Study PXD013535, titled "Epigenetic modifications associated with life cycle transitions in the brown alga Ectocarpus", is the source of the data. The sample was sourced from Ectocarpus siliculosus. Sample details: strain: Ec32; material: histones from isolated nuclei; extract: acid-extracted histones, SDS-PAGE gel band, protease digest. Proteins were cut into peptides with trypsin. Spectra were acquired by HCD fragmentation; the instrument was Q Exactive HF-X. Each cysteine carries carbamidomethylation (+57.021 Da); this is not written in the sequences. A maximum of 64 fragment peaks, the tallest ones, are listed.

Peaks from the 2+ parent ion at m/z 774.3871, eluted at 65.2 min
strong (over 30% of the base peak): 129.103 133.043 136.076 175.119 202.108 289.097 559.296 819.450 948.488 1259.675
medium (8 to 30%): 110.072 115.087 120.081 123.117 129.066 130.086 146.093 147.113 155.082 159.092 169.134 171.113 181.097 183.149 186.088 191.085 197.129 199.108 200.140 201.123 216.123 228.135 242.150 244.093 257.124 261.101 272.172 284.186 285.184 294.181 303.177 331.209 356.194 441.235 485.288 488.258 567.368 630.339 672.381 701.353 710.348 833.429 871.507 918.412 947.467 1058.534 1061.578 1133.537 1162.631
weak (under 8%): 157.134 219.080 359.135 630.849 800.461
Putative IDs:
  GACPTIEFLAGQGAR	0.99
Theoretical neutral mass: 1546.7562 Da | Error: +2.2 ppm | Backbone bonds with an ion: 11 of 14 | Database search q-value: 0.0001 | Organism: Ectocarpus siliculosus | Stretches of unproven order: G1-A2, G11-Q12, G13-A14
Peak assignments: imm. F 120.081, b2 129.066, imm. C(cam) 133.043, y1 175.119, internal LAG 242.150, internal AGQ 257.124, a3 261.101, b3 289.097, y3 303.177, internal PTIE 441.235, y5 488.258, y6 559.296, y12²⁺ 630.339, y7 672.381, y13-H2O²⁺ 701.353, y8 819.450, y9 948.488, y10 1061.578, y11 1162.631, y12 1259.675